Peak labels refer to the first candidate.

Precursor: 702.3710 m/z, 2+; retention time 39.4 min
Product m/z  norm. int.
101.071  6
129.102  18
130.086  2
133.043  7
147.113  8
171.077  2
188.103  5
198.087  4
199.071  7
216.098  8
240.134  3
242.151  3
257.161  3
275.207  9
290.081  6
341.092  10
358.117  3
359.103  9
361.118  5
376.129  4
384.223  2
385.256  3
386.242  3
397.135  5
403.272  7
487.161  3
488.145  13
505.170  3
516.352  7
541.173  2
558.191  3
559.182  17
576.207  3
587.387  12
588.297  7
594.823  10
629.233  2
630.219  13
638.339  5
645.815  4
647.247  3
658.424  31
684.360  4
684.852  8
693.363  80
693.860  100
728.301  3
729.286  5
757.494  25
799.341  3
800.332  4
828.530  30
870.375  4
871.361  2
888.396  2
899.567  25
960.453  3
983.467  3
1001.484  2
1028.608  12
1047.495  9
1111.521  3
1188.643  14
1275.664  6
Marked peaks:
147.113	y1+ +K
275.207	y2+ +K
403.272	y3+ +Q
516.352	y4+ +I
587.387	y5+ +A
658.424	y6+ +A
757.494	y7+ +V
828.530	y8+ +A
899.567	y9+ +A
1028.608	y10+ +E
1188.643	y11+ +C(cam)
594.823	y11++
1275.664	y12+ +S
638.339	y12++
216.098	b2+ +QS
376.129	b3+ +C(cam)
505.170	b4+ +E
576.207	b5+ +A
647.247	b6+ +A
888.396	b9+ +VAA
1001.484	b10+ +I
129.102	y1-H2O+
130.086	y1-NH3+
385.256	y3-H2O+
386.242	y3-NH3+
198.087	b2-H2O+
199.071	b2-NH3+
358.117	b3-H2O+
359.103	b3-NH3+
487.161	b4-H2O+
488.145	b4-NH3+
558.191	b5-H2O+
559.182	b5-NH3+
629.233	b6-H2O+
630.219	b6-NH3+
728.301	b7-H2O+
729.286	b7-NH3+
799.341	b8-H2O+
800.332	b8-NH3+
870.375	b9-H2O+
871.361	b9-NH3+
983.467	b10-H2O+
1111.521	b11-H2O+
101.071	a1+
188.103	a2+
693.363	prec-H2O++
693.860	prec-NH3++
242.151	internal IQ
257.161	internal QK
290.081	internal C(cam)E
361.118	internal C(cam)EA
384.223	internal AAIQ
133.043	Imm-C(cam)
Possible identities:
- QSC(cam)EAAVAAIQKK: almost certain
Modified residues: carbamidomethylation on C3
Molecular formula: C58H102N18O20S
Calculated mass: 1402.7238 Da
Explained intensity: 91%
Residues whose order the peaks leave open: none

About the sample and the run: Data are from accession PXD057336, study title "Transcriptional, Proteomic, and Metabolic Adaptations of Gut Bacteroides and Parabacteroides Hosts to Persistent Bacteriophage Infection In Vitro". Enzymatic digestion was performed using trypsin. Setup: Orbitrap Exploris 480, HCD.